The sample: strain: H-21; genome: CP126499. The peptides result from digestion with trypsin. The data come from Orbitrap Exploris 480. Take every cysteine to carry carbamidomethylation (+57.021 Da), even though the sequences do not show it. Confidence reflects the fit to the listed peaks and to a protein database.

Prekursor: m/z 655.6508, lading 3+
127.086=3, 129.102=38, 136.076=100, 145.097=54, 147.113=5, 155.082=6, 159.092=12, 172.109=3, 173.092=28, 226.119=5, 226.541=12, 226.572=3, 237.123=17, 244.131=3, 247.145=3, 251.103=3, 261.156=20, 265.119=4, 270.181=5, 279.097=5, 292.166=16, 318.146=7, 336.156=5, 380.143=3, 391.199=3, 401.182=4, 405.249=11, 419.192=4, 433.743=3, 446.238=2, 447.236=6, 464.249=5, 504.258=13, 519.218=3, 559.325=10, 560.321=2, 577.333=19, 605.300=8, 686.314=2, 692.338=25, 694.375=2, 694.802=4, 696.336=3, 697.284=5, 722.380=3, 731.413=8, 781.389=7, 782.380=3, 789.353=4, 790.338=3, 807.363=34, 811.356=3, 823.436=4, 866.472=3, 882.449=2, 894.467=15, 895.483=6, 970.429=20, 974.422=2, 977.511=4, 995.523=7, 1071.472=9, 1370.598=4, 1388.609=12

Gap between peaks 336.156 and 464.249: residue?
The spacing comes out at 128.093. That corresponds to lysine (K), residue mass 128.095.

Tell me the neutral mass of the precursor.
It comes to 1963.931 Da, via (m/z − 1.00728) × 3.

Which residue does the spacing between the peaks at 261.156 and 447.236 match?
Gap 186.080: tryptophan (W), residue mass 186.079.

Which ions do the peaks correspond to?
147.113 y1 +K | 261.156 y2 +N | 447.236 y3 +W | 504.258 y4 +G | 605.300 y5 +T | 692.338 y6 +S | 807.363 y7 +D | 970.429 y8 +Y | 1071.472 y9 +T | 1388.609 y12 +PGY | 694.802 y12 2+ | 173.092 b2 +TA | 336.156 b3 +Y | 464.249 b4 +K | 577.333 b5 +I | 731.413 b7 +PG | 894.467 b8 +Y | 995.523 b9 +T | 129.102 y1-H2O | 244.131 y2-NH3 | 789.353 y7-H2O | 790.338 y7-NH3 | 1370.598 y12-H2O | 155.082 b2-H2O | 318.146 b3-H2O | 446.238 b4-H2O | 559.325 b5-H2O | 977.511 b9-H2O | 145.097 a2 | 866.472 a8 | 237.123 internal YT-CO | 251.103 internal YD-CO | 265.119 internal YT | 279.097 internal YD | 292.166 internal YK | 380.143 internal TYD | 405.249 internal YKI | 419.192 internal PGYT | 697.284 internal PGYTYD | 136.076 Y immonium | 159.092 W immonium

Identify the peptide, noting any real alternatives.
1. TAYKIPGYTYDSTGWNK 99%